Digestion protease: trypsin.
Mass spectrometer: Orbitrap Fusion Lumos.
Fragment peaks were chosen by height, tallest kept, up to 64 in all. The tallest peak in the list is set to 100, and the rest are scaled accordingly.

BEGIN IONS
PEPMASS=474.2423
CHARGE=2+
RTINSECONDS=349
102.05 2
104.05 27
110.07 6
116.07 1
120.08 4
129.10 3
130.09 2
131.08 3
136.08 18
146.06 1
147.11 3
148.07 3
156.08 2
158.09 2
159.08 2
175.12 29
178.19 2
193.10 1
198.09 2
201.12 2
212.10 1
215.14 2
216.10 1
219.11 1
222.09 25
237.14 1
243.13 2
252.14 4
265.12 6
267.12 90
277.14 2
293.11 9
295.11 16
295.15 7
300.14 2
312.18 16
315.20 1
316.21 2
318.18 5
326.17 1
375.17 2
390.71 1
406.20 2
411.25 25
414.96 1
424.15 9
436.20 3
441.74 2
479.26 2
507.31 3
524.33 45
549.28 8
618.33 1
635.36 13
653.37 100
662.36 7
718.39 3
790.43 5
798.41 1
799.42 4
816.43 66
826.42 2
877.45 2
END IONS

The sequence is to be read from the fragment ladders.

Precursor at m/z 474.2423 and 2+, hence neutral mass 946.470 Da.

y ladder, starting at 19.018 for water plus a proton, read from the C-terminus:
y1 175.12: +156.10 = R
y2 312.18: +137.06 = H
y3 411.25: +99.07 = V
y4 524.33: +113.08 = L/I
y5 653.37: +129.04 = E
y6 816.43: +163.06 = Y
From the last y ion to the whole peptide (MH+): 131.05 = M

Series: b; read from: N-terminus; start: a proton (1.007):
b2 295.11: +294.10 = possibly F + M(+15.99), or M + Y
b3 424.15: +129.04 = E

Result: MYELVHR, 946.469 Da (calculated). Note that the steps do not separate L from I.

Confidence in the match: confident
Fragment ions:
175.12  y1
312.18  y2
411.25  y3
524.33  y4
653.37  y5
816.43  y6
295.11  b2
424.15  b3
158.09  y1-NH3
295.15  y2-NH3
507.31  y4-NH3
635.36  y5-H2O
318.18  y5-H2O++
267.12  a2
215.14  int. EL-CO
243.13  int. EL
265.12  int. YE-CO
293.11  int. YE
406.20  int. YEL
479.26  int. ELVH
102.05  imm(E)
104.05  imm(M)
110.07  imm(H)
136.08  imm(Y)